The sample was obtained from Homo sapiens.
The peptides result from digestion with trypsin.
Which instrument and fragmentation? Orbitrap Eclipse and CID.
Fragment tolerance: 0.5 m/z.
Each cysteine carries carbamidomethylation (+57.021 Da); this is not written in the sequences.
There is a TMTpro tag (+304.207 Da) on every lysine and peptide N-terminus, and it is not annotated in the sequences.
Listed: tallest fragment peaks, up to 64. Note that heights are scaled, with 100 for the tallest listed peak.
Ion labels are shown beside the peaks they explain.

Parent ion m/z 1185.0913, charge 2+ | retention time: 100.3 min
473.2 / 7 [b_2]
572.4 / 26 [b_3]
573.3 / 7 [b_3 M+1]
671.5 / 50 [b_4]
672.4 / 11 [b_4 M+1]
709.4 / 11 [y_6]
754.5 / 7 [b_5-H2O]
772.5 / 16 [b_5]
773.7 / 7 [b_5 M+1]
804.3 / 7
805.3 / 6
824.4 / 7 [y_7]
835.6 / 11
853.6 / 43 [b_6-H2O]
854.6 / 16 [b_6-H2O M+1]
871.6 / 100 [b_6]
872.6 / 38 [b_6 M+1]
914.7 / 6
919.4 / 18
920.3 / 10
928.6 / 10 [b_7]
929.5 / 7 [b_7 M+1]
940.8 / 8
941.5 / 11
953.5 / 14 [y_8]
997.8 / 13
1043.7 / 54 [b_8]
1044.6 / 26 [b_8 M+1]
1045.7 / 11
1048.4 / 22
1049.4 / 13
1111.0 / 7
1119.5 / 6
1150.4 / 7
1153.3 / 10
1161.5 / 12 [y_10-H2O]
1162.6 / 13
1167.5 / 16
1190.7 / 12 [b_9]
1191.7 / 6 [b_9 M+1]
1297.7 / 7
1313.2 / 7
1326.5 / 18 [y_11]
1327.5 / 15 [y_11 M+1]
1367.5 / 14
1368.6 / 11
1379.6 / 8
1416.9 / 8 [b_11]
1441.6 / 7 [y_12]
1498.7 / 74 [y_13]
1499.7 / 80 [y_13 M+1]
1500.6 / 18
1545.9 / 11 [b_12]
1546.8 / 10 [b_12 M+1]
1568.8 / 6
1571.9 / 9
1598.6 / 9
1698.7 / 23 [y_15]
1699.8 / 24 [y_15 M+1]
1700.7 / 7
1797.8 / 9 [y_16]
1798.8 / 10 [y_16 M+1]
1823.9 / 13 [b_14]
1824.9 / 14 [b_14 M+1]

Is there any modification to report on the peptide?
No, none.

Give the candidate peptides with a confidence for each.
PAVVTVGDFPEEDYGLDEI 0.99

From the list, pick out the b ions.
b2, b3, b4, b5, b6, b7, b8, b9, b11, b12 and b14.

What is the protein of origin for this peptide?
Tubulin-folding cofactor B (TBCB, Q99426), residues 226 to 244.